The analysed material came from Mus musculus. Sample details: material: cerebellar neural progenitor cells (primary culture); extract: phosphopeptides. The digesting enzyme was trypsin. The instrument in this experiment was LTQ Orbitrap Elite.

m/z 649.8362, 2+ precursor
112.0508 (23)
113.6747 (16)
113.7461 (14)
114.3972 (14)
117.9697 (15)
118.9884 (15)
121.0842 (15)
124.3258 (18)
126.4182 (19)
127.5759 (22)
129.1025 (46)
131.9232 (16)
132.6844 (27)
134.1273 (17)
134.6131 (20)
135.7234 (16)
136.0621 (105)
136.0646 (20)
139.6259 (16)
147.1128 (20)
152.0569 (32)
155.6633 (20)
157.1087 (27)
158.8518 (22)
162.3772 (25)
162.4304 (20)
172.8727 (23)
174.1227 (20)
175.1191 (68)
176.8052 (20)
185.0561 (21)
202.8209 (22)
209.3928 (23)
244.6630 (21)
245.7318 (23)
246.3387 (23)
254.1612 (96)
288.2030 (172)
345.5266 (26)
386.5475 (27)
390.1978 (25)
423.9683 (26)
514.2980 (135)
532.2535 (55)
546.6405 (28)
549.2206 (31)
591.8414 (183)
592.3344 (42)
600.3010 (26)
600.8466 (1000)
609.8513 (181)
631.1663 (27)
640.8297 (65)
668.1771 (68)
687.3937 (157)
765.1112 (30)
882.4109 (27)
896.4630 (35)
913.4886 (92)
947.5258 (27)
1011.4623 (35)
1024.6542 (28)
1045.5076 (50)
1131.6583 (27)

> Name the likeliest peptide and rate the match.
RPGPPLS(ph)PEIR (high, 99%)

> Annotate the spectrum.
175.1191	y1
288.2030	y2
514.2980	y4
1045.5076	y9
254.1612	b2
1011.4623	b9
157.1087	y1-18
947.5258	y9-98
687.3937	b7-98
913.4886	b9-98
600.8466	parent-98^2+
640.8297	parent-18^2+

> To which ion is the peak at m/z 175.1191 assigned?
The peak at m/z 175.1191 is the ion y1, which here means the last residue (R), charge 1+.